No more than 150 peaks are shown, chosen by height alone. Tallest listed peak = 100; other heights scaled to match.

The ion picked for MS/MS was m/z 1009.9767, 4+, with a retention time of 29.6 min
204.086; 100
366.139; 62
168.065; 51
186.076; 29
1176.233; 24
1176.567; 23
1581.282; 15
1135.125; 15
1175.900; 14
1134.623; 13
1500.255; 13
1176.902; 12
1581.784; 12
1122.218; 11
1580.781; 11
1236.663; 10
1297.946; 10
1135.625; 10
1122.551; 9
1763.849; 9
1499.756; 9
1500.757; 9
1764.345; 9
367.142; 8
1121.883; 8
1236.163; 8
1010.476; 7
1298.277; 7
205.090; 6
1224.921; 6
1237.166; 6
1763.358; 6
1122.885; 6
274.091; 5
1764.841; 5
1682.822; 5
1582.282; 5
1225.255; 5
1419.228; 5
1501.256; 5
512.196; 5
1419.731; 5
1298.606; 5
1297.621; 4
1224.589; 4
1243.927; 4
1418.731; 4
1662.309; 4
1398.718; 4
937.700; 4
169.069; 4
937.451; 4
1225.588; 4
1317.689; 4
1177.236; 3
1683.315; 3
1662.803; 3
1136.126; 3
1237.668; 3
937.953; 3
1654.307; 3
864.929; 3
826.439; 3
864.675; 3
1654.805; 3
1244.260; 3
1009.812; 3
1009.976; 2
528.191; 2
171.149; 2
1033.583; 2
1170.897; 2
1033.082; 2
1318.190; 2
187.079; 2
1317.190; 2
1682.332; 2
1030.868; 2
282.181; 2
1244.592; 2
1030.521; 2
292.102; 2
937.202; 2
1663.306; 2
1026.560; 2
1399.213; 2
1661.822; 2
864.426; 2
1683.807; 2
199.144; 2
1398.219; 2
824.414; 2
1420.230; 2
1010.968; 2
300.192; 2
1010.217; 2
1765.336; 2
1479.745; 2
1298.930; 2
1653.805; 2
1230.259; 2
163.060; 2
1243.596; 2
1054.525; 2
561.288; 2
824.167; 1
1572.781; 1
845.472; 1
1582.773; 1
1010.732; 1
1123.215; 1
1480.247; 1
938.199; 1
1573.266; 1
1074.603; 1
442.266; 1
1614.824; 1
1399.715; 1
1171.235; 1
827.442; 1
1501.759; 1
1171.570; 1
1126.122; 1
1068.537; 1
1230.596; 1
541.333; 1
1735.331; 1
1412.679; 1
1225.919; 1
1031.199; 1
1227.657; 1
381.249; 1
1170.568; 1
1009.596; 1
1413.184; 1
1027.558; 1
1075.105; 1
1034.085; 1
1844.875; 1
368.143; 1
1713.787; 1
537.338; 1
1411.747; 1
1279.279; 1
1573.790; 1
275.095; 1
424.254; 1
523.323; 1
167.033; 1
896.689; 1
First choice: VVTVAALGTNISIHKDEIGK, glycosylated (about 1972 Da of glycan, composition uncertain), probability 90%
Interpreted peaks:
204.086 → HexNAc oxonium
366.139 → HexHexNAc oxonium
168.065 → HexNAc-2H2O oxonium
186.076 → HexNAc-H2O oxonium
1135.125 → Y1 2+ iso1
1134.623 → Y1 2+
1236.663 → Y2 2+ iso1
1135.625 → Y1 2+ iso2
367.142 → HexHexNAc oxonium iso1
1236.163 → Y2 2+
205.090 → HexNAc oxonium iso1
1237.166 → Y2 2+ iso2
512.196 → HexHexNAcFuc oxonium
1398.718 → Y4 2+ iso1
169.069 → HexNAc-2H2O oxonium iso1
1317.689 → Y3 2+ iso1
1136.126 → Y1 2+ iso3
1237.668 → Y2 2+ iso3
826.439 → y7
1009.976 → precursor 4+
528.191 → Hex2HexNAc oxonium
171.149 → a2
1033.583 → Y0 2+ iso1
1033.082 → Y0 2+
1318.190 → Y3 2+ iso2
187.079 → HexNAc-H2O oxonium iso1
1317.190 → Y3 2+
282.181 → b3-H2O
1026.560 → y9
1399.213 → Y4 2+ iso2
199.144 → b2
1398.219 → Y4 2+
300.192 → b3
561.288 → y5
1399.715 → Y4 2+ iso3
827.442 → y7 iso1
541.333 → b6
381.249 → b4-H2O
1027.558 → y9 iso1
1034.085 → Y0 2+ iso2
368.143 → HexHexNAc oxonium iso2

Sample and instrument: Protein cleavage by trypsin. The experiment used HCD for fragmentation.